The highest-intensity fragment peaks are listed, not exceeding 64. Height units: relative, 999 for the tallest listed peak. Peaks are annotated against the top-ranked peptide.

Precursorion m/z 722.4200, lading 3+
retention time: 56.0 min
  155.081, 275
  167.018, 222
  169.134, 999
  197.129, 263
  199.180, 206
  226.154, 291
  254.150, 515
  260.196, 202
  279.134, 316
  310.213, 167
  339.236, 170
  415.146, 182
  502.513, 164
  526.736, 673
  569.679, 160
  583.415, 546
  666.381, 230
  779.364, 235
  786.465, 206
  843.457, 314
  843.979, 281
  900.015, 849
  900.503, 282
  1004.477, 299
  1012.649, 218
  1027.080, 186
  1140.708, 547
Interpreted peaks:
- 900.02: y16^2+
- 1140.71: y10
- 583.42: y5
- 254.15: int. GPV
- 843.46: y15^2+
- 1012.65: y9
- 260.20: y2
- 339.24: int. KPI
- 310.21: int. PVL
Leading candidate: IGPVLDDTTLQSDVKPILLK
Match confidence: 90%
Modified residues: none
Molecular formula: C98H169N23O31
Theoretical neutral mass: 2164.2355 Da
Share of listed intensity explained: 39%
Backbone bonds with an ion: 6 of 19
Precursor neutral mass: 2164.238 Da
Residues whose order the peaks leave open: I1-V4, D6-L10, S12-K15, P16-L18, L19-K20

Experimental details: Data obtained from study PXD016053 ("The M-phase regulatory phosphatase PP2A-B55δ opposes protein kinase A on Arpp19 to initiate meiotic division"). Taxon: Xenopus laevis. Proteins were cut into peptides with trypsin. Acquisition instrument: Q Exactive Plus.